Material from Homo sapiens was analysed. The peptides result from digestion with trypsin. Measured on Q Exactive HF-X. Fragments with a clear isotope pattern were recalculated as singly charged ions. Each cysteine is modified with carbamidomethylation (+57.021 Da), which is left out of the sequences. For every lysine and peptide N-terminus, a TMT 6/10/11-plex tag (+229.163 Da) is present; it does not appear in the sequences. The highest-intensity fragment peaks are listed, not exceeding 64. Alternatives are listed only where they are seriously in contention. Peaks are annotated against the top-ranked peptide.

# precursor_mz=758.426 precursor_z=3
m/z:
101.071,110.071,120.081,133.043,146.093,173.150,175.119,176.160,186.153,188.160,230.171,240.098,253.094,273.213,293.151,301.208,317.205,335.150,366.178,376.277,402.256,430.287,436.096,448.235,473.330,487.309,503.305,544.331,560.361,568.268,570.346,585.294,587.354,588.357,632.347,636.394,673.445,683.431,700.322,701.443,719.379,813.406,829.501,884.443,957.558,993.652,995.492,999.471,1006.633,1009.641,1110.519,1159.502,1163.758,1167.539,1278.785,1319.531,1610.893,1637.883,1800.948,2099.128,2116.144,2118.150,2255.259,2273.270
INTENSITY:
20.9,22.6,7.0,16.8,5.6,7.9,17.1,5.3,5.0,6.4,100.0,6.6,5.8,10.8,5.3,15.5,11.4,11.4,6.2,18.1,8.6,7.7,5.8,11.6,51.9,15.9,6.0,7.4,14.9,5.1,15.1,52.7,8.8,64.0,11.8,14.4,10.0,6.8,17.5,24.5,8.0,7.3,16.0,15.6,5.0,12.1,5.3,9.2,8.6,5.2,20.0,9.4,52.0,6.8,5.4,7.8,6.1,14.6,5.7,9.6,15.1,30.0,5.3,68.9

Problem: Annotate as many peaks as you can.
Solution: 230.171: whole tag, 2273.270: prec, 1163.758: y6, 473.330: y2, 1110.519: b8, 376.277: y1, 301.208: b1, 1637.883: b11, 636.394: y3, 993.652: y4, 632.347: b4, 273.213: a1, 402.256: b2, 719.379: b5, 120.081: F immonium, 1167.539: b9, 503.305: b3, 1800.948: b12, 1278.785: y7, 995.492: b7

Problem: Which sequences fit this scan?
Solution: {"ATTESFEDGLKYPK": 0.99}

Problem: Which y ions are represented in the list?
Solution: y1, y2, y3, y4, y6 and y7.

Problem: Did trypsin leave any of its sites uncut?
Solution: 1; cleavage was missed after K11.

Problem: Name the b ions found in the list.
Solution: b1, b2, b3, b4, b5, b7, b8, b9, b11 and b12.

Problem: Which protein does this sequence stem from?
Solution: Nuclear receptor corepressor 1 (NCOR1, O75376), residues 1303 to 1316.